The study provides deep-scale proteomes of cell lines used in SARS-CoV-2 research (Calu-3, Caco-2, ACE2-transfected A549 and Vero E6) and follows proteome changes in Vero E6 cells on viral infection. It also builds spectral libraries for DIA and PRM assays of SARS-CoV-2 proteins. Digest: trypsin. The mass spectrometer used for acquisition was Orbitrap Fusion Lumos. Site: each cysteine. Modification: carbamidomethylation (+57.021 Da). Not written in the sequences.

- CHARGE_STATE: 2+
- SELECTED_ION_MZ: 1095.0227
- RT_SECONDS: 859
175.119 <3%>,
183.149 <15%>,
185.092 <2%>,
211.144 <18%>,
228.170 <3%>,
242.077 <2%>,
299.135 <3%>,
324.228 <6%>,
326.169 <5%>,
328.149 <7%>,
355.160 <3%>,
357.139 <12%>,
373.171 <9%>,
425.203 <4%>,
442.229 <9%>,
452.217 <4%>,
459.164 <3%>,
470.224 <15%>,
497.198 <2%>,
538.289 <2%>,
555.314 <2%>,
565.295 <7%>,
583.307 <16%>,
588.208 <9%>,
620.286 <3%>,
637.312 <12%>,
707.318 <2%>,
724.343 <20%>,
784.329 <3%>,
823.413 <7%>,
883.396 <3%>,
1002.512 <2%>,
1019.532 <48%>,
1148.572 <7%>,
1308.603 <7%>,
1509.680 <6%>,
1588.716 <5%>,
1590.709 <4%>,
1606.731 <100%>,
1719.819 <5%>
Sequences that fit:
1. GSDPLLPSNCEPVVSPSMFR (very high, 99%)
Calculated mass: 2188.0293 Da
Share of listed intensity explained: 90%
Cleavages seen: 11 of 19
Precursor neutral mass: 2188.031 Da
Residues the ladder does not order: G1-P4, S8-N9, P12-V13, P16-F19
Assignments: 175.119 (y1) | 183.149 (internal PL-CO) | 185.092 (internal PS) | 211.144 (internal PL) | 242.077 (b3-H2O) | 299.135 (internal PSN) | 324.228 (internal PLL) | 326.169 (internal DPL) | 357.139 (b4) | 442.229 (a5) | 452.217 (b5-H2O) | 459.164 (internal PSNC) | 470.224 (b5) | 555.314 (a6) | 565.295 (b6-H2O) | 583.307 (b6) | 588.208 (internal PSNCE) | 620.286 (y5-NH3) | 637.312 (y5) | 707.318 (y6-NH3) | 724.343 (y6) | 823.413 (y7) | 1002.512 (y9-NH3) | 1019.532 (y9) | 1148.572 (y10) | 1308.603 (y11) | 1509.680 (y13) | 1588.716 (y14-H2O) | 1606.731 (y14) | 1719.819 (y15)